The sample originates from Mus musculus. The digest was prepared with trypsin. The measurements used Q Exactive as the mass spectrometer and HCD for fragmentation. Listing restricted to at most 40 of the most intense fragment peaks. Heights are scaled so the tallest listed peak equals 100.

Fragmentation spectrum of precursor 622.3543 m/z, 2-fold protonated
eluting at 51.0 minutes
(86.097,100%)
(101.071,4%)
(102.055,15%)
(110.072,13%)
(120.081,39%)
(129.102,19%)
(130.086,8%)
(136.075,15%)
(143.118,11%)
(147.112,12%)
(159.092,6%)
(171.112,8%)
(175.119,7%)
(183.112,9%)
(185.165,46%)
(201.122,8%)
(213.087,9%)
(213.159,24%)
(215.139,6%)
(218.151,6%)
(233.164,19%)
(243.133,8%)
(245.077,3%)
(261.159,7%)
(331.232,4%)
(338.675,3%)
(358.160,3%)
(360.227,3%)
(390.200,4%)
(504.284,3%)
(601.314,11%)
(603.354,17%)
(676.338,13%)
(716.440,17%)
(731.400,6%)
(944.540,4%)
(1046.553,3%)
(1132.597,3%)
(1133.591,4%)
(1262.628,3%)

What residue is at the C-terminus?
The residue is arginine (R).

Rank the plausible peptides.
GIEDIIVSK[GG]R
Est. probability: 99%

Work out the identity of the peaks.
86.097 → immonium L/I
102.055 → immonium E
143.118 → a2
171.112 → b2
175.119 → y1
358.160 → internal IED
504.284 → y3
603.354 → y4
716.440 → y5
944.540 → y7